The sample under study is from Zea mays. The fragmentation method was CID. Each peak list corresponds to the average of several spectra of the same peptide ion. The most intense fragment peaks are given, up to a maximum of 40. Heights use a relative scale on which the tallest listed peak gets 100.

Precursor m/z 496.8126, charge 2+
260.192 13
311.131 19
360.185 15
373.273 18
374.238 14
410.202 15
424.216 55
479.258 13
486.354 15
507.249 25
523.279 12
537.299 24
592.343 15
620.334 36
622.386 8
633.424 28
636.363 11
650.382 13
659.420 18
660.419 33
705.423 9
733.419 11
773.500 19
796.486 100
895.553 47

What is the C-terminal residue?
K, lysine.

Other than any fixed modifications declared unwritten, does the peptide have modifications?
Modifications to report: none.

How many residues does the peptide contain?
It has 8 residues.

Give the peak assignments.
260.192 (y2+) | 373.273 (y3+) | 486.354 (y4+) | 633.424 (y5+) | 796.486 (y6+) | 895.553 (y7+) | 360.185 (b3+) | 507.249 (b4+) | 620.334 (b5+) | 733.419 (b6+) | 479.258 (a4+) | 592.343 (a5+) | 705.423 (a6+) | 311.131 (internal YF) | 374.238 (internal FLL) | 410.202 (internal VYF) | 424.216 (internal YFL) | 523.279 (internal VYFL) | 537.299 (internal YFLL)

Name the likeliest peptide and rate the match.
PVYFLLLK (near certain)

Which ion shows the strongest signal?
The annotation at m/z 796.486 is y6+, which stands for the last 6 residues (YFLLLK), charge 1+.

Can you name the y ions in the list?
y2, y3, y4, y5, y6 and y7.

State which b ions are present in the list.
b3, b4, b5 and b6.